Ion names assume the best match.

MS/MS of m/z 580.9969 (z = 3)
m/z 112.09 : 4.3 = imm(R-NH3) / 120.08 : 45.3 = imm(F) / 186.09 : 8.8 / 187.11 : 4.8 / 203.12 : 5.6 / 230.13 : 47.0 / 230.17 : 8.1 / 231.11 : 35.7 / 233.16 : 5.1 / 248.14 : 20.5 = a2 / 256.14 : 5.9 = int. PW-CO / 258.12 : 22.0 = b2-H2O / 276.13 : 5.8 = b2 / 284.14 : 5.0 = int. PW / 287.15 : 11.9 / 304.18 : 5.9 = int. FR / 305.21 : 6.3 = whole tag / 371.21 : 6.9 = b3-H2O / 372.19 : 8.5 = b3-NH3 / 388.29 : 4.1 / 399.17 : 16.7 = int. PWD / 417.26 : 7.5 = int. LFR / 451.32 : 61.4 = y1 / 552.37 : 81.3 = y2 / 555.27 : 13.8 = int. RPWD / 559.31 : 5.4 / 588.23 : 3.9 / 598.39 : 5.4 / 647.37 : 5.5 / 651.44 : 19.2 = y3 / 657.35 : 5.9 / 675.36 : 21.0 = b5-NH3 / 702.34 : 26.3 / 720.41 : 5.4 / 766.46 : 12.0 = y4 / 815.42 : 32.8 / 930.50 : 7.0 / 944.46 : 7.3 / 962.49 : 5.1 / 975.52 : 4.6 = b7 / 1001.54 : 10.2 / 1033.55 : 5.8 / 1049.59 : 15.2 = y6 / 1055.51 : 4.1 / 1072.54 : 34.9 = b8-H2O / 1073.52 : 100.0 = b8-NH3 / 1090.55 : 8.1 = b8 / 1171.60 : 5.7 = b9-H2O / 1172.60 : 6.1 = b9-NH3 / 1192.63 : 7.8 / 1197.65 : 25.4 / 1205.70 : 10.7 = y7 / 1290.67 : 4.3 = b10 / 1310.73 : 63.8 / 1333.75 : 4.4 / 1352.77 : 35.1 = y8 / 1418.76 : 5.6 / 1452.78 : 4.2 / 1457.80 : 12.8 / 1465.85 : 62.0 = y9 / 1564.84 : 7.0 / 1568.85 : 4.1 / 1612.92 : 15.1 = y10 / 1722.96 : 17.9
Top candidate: QFLFRPWDVTK[+304.2071]
Confidence in the match: 99%
Next best: none
Elemental formula: C78[13C]7H126N18[15N]2O19; Theoretical neutral mass: 1739.9684 Da; Mass error: +0.3 ppm; Intensity explained: 62%; Bond coverage: 9 of 10; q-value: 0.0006; Precursor neutral mass: 1739.969 Da; Order not fixed by the main ion series: P6-W7

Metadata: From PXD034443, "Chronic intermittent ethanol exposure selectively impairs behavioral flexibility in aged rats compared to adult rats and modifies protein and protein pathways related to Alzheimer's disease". The sample originates from Rattus norvegicus. Sample details: material: hippocampus; time: young adult (8 weeks old at start); tmt mix: ethanol gavage and water gavage rats; fraction: 14. Digestion protease: trypsin. For these measurements the instrument was Q Exactive HF.